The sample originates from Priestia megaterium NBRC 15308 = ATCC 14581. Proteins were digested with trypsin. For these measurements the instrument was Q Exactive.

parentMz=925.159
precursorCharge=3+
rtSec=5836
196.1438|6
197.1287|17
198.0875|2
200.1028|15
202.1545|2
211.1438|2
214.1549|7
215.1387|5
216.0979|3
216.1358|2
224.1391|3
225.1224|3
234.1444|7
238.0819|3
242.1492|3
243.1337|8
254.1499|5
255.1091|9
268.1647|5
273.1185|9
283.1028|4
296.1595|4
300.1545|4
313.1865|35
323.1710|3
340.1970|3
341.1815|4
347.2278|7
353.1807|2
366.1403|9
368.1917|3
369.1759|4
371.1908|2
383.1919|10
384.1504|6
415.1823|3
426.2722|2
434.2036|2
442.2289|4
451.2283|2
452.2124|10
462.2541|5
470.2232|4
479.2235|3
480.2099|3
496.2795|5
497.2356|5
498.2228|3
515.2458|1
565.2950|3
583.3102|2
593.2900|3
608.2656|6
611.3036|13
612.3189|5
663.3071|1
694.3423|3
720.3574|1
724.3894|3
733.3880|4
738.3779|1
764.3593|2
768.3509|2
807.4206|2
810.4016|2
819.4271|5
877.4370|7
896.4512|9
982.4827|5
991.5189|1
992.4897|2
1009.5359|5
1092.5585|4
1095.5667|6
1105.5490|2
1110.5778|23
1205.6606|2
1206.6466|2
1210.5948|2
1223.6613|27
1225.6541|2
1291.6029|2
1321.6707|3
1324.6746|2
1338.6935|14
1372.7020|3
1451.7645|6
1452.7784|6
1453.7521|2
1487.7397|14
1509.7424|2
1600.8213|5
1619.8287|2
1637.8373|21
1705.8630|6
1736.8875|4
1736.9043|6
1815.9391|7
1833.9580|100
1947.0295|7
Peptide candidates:
  IAQIEGNTLPVGELDITLYRDDLSK - 98%
Modifications: none | Elemental formula: C122H201N31O42 | Theoretical neutral mass: 2772.4545 Da | Explained intensity: 71% | Cleavages seen: 16 of 24 | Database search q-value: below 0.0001
Peaks accounted for: y2 +SK at 234.14, y3 +L at 347.23, y4 +D at 462.25, y6 +RD at 733.39, y7 +Y at 896.45, y8 +L at 1009.54, y9 +T at 1110.58, y10 +I at 1223.66, y11 +D at 1338.69, y12 +L at 1451.76, y14 +GE at 1637.84, y14^2+ at 819.43, y15 +V at 1736.90, y16 +P at 1833.96, y17 +L at 1947.03, b3 +IAQ at 313.19, b4 +I at 426.27, y2-18 at 216.14, y8-18 at 991.52, y8-17 at 992.49, y9-18 at 1092.56, y10-18 at 1205.66, y10-17 at 1206.65, y11-17 at 1321.67, y14-18 at 1619.83, y16-18 at 1815.94, b3-17 at 296.16, b8-17 at 810.40, int. PV at 197.13, int. NT-18 at 198.09, int. AQ at 200.10, int. LP at 211.14, int. QI-28 at 214.15, int. TL at 215.14, int. NT at 216.10, int. IE-18 at 225.12, int. QI at 242.15, int. IE at 243.13, int. PVG at 254.15, int. GNT-18 at 255.11, int. GNT at 273.12, int. IEG at 300.15, int. QIE-18 at 353.18, int. QIE at 371.19, int. PVGE at 383.19, int. GELD at 415.18, int. AQIE at 442.23, int. PVGEL at 496.28, int. PVGELD at 611.30, y12 iso1 at 1452.78